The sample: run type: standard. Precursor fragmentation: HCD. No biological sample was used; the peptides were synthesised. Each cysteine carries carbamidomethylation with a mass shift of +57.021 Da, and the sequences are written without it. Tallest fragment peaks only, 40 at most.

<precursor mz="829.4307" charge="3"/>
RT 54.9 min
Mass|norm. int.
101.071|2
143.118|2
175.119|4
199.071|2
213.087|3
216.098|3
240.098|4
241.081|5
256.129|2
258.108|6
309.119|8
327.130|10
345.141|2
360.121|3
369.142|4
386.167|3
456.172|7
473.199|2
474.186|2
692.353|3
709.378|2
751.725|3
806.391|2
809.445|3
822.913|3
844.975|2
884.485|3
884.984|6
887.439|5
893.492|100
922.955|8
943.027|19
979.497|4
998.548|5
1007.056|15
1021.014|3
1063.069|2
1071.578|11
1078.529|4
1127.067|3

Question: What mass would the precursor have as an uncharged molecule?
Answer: 2485.270 Da = 3 × (m/z − 1.00728).

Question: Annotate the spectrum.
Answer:
y15++ 893.492
y16++ 943.027
y17++ 1007.056
y18++ 1071.578
b3-H2O+ 327.130
b4-H2O+ 456.172
int(QE) 258.108
y15-NH3++ 884.984
y17-NH3++ 998.548
y1+ 175.119
int(QE-H2O) 240.098
y15-H2O++ 884.485
y13++ 809.445
y5+ 692.353
int(QEQ) 386.167
int(SQ) 216.098
immonium Q 101.071
y14++ 844.975
y6+ 806.391
int(SQEQ) 473.199
b4+ 474.186
y18-NH3++ 1063.069
b3+ 345.141
int(PAS) 256.129
b2-H2O+ 199.071

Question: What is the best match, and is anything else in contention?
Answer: ESQEQVPASITQILRNPWFSR (very strong, 98%)